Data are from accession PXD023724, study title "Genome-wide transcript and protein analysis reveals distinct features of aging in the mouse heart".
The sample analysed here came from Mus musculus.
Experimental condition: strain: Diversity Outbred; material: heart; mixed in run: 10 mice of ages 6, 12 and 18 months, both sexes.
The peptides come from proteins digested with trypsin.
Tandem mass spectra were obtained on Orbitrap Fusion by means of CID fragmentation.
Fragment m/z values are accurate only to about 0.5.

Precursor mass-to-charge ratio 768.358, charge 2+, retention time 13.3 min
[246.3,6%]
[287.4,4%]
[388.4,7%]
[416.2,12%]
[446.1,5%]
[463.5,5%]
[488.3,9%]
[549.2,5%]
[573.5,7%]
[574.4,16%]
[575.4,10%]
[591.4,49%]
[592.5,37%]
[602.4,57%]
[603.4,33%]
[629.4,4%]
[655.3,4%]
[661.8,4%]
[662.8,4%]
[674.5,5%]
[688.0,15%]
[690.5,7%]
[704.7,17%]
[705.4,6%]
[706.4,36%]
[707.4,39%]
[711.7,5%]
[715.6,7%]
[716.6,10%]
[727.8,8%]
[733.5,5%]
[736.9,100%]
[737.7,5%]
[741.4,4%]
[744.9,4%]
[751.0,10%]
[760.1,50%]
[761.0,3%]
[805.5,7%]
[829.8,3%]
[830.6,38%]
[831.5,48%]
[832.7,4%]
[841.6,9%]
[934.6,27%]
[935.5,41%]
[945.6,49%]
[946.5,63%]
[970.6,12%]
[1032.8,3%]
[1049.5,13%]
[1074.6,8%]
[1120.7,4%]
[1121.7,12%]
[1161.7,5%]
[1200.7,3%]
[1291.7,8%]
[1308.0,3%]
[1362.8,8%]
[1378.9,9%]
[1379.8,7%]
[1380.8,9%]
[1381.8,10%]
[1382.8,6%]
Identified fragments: {"591.4": "y5+", "706.4": "y6+ +D", "934.6": "y8+ +LD", "1049.5": "y9+ +D", "1120.7": "y10+ +A", "287.4": "b1+ +(tmt)-G", "416.2": "b2+ +E", "602.4": "b4+ +AD", "715.6": "b5+ +L", "830.6": "b6+ +D", "945.6": "b7+ +D", "573.5": "y5-H2O+", "388.4": "a2+", "574.4": "a4+"}
ID: (tmt)-GEADLDDQSSNR (confident, 99%)
Modified residues: a TMT 6/10/11-plex tag on the N-terminus
Calculated monoisotopic mass: 1534.7062 Da
Bonds covered: 7 of 11
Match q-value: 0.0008
Precursor neutral mass: 1534.701 Da